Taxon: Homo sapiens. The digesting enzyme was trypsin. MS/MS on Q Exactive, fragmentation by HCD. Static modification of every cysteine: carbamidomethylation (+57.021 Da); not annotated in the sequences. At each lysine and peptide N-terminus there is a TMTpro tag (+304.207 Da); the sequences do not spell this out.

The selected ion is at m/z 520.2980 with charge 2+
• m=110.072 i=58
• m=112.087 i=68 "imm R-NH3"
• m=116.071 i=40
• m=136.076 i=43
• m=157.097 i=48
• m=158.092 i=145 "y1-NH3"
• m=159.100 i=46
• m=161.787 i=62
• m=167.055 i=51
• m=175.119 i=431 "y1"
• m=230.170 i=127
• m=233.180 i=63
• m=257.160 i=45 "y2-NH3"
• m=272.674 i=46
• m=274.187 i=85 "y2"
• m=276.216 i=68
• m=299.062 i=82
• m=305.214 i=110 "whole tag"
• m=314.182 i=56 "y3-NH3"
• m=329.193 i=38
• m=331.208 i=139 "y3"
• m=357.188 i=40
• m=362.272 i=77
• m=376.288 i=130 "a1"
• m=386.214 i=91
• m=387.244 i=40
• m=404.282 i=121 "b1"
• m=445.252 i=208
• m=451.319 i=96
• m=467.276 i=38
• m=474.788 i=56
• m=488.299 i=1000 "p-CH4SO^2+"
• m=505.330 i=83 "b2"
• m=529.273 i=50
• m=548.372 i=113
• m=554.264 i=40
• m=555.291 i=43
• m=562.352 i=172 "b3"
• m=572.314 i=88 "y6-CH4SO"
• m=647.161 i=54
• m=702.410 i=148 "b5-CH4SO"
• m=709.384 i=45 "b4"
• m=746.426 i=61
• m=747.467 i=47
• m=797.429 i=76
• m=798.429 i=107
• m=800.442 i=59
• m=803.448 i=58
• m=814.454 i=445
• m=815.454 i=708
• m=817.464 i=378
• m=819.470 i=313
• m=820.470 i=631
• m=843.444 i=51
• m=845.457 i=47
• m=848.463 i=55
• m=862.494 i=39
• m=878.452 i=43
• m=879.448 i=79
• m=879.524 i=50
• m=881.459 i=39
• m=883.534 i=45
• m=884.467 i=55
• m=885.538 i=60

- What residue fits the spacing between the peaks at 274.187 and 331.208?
  It works out to 57.021, which fits glycine (G) (residue mass 57.021).

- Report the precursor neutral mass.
  By the relation M = (m/z − 1.00728) × 2, M is 1038.581 Da.

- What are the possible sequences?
  VTGM[+15.9949]GVR (confidence 99%)